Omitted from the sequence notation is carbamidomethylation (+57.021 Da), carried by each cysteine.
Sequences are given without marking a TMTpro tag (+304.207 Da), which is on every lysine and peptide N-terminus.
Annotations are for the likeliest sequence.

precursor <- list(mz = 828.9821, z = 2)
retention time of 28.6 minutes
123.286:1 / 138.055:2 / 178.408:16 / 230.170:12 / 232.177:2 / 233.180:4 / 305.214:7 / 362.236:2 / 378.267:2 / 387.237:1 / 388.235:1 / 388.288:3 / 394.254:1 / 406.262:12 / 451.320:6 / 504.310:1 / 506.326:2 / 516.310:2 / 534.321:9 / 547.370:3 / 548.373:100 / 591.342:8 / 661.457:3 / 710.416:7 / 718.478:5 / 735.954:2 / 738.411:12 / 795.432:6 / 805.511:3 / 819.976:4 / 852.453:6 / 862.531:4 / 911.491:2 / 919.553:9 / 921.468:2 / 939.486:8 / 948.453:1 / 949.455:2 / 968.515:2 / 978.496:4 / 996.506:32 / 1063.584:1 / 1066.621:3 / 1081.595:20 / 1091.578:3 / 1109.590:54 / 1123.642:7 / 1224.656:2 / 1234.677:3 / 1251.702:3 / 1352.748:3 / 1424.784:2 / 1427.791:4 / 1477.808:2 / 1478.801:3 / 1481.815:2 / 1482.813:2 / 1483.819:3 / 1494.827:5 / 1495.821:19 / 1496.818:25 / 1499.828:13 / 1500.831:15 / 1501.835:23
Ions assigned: y1 451.320, y2 548.373, y3 661.457, y4 718.478, y5 805.511, y6 862.531, y7 919.553, y8 1066.621, y9 1123.642, y10 1251.702, b1 406.262, b2 534.321, b3 591.342, b4 738.411, b5 795.432, b6 852.453, b7 939.486, b8 996.506, b9 1109.590, y5-H2O++ 394.254, y10-NH3 1234.677, b2-H2O 516.310, b7-H2O 921.468, b8-H2O 978.496, b9-H2O 1091.578, a1 378.267, a2 506.326, a4 710.416, a7 911.491, a8 968.515, a9 1081.595, p-H2O++ 819.976, tag ion 305.214
Peptide call: TQGFGGSGIPK
Estimated probability: 99%
Monoisotopic mass: 1655.9492 Da | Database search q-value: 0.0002 | Measured neutral mass: 1655.950 Da | Stretches of unproven order: none

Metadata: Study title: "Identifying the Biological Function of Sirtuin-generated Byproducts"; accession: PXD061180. organism=Homo sapiens. The protease here was trypsin. Instrument: Orbitrap Fusion Lumos, HCD.